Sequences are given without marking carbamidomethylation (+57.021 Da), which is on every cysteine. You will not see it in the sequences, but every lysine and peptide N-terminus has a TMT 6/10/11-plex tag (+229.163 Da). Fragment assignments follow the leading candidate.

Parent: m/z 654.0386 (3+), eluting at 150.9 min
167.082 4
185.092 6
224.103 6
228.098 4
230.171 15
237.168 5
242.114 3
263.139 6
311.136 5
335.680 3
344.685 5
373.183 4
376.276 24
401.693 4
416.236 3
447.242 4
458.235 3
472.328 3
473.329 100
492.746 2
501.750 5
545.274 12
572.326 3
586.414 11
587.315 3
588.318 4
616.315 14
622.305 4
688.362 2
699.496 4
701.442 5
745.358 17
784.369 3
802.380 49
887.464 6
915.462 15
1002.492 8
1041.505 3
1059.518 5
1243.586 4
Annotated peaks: 376.276 is y1 +K, 473.329 is y2 +P, 237.168 is y2(2+), 586.414 is y3 +L, 699.496 is y4 +L, 416.236 is b2 +DA, 545.274 is b3 +E, 616.315 is b4 +A, 745.358 is b5 +E, 802.380 is b6 +G, 915.462 is b7 +L, 1002.492 is b8 +S, 1059.518 is b9 +G, 784.369 is b6-H2O, 1041.505 is b9-H2O, 588.318 is a4, 887.464 is a7, 230.171 is whole tag
Peptide: DAEAEGLSGTTLLPK (prob. 99%)
Modifications: only the fixed ones
Chemical formula: C80[13C]8H148N18[15N]2O29
Theoretical neutral mass: 1959.0930 Da
Share of listed intensity explained: 77%
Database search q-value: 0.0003
Protein: Prenylated Rab acceptor protein 1 (RABAC1, Q9UI14)
Precursor neutral mass: 1959.094 Da
Order not fixed by the main ion series: D1-A2

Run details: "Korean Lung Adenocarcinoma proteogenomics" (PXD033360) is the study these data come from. Sample source (organism): Homo sapiens. Conditions of this sample: material: lung tissue; clinical group: never-smoker lung adenocarcinoma without EGFR or ALK alteration; extract: tryptic peptides, high-pH reversed-phase fraction, global proteome; fraction: 8. Digestion was done with trypsin. The fragmentation method was HCD, and the measurements were made on Q Exactive.